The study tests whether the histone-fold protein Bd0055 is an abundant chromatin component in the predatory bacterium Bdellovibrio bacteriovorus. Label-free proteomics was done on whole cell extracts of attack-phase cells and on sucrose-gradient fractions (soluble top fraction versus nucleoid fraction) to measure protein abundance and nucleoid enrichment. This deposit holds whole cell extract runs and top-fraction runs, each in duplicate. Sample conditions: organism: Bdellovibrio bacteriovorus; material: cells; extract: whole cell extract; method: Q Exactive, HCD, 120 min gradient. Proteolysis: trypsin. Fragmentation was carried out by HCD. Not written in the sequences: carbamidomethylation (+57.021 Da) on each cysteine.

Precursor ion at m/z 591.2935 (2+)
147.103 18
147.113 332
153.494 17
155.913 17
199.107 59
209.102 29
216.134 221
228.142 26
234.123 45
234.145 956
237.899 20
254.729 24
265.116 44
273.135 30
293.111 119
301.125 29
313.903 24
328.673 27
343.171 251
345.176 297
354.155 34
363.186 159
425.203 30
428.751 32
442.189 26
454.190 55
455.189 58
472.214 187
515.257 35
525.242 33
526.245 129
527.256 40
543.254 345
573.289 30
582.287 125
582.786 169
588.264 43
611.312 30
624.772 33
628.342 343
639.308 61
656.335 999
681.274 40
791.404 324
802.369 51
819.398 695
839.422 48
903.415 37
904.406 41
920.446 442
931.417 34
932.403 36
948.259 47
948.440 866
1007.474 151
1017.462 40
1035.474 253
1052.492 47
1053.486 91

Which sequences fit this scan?
RADEALYESK
Certainty: firm, 99%

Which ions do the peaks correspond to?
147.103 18 ?
147.113 332 y1
153.494 17 ?
155.913 17 ?
199.107 59 ?
209.102 29 ?
216.134 221 y2-18
228.142 26 b2
234.123 45 ?
234.145 956 y2
237.899 20 ?
254.729 24 ?
265.116 44 int(YE-28)
273.135 30 ?
293.111 119 int(YE)
301.125 29 ?
313.903 24 ?
328.673 27 b6^2
343.171 251 b3
345.176 297 y3-18
354.155 34 ?
363.186 159 y3
425.203 30 ?
428.751 32 ?
442.189 26 ?
454.190 55 ?
455.189 58 b4-17
472.214 187 b4
515.257 35 a5
525.242 33 b5-18
526.245 129 y4
527.256 40 ?
543.254 345 b5
573.289 30 ?
582.287 125 prec-18^2
582.786 169 prec-17^2
588.264 43 ?
611.312 30 ?
624.772 33 ?
628.342 343 a6
639.308 61 b6-17
656.335 999 b6
681.274 40 ?
791.404 324 a7
802.369 51 b7-17
819.398 695 b7
839.422 48 y7
903.415 37 ?
904.406 41 ?
920.446 442 a8
931.417 34 b8-17
932.403 36 ?
948.259 47 ?
948.440 866 b8
1007.474 151 y9-18
1017.462 40 b9-18
1035.474 253 b9
1052.492 47 ?
1053.486 91 ?

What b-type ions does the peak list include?
b2, b3, b4, b5, b6, b7, b8 and b9.

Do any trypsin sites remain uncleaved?
1, on the C-terminal side of R1.

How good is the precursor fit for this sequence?
Theory gives m/z 591.2935; the error is then 0.0 ppm.